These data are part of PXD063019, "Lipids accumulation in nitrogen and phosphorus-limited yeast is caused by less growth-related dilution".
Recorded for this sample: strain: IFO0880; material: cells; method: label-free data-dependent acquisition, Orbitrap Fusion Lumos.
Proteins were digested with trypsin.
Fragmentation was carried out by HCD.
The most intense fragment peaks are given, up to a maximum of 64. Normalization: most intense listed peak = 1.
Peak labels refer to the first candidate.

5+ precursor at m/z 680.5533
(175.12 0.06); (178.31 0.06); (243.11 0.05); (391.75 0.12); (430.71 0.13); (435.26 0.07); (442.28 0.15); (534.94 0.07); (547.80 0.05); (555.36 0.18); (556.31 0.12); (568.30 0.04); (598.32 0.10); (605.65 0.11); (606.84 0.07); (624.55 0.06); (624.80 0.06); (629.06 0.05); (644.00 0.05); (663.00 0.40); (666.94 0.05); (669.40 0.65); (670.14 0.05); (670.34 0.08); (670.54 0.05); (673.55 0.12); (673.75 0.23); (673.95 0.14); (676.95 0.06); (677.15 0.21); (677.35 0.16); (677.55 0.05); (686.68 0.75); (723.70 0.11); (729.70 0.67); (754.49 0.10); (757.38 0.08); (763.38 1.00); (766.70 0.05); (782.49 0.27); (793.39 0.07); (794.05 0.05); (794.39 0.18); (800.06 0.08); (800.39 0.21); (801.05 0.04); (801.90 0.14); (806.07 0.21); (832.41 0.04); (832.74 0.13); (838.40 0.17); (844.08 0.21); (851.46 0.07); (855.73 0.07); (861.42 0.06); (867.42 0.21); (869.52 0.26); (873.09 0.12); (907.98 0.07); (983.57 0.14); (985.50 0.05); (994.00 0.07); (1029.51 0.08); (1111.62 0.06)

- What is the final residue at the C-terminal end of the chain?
  R = arginine.

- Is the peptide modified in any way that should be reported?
  No modification to report.

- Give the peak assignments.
  763.38 = y21+++ | 686.68 = y19+++ | 729.70 = y20+++ | 669.40 = b6 | 663.00 = y18+++ | 782.49 = b7 | 869.52 = b8 | 844.08 = y23+++ | 806.07 = y22+++ | 677.15 = precursor-NH3^5 | 555.36 = b5 | 677.35 = precursor-NH3^5 13C | 442.28 = b4 | 983.57 = b9 | 801.90 = y14++ | 430.71 = y7++ | 556.31 = b10++ | 873.09 = y24+++ | 391.75 = b7++ | 605.65 = y16+++ | 754.49 = a7 | 598.32 = b11-NH3++ | 1029.51 = y19++ | 907.98 = y16++ | 793.39 = y14-NH3++ | 606.84 = b11++ | 994.00 = y18++ | 435.26 = b8++ | 534.94 = y14+++ | 175.12 = y1 | 676.95 = precursor-H2O^5 | 1111.62 = b10 | 644.00 = y17+++ | 547.80 = b10-NH3++ | 243.11 = internal NQ | 677.55 = precursor-NH3^5 13C2

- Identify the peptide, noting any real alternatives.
  * RLTALNLSNQTEAGDLVGGFRPIDEAEEARR | 99%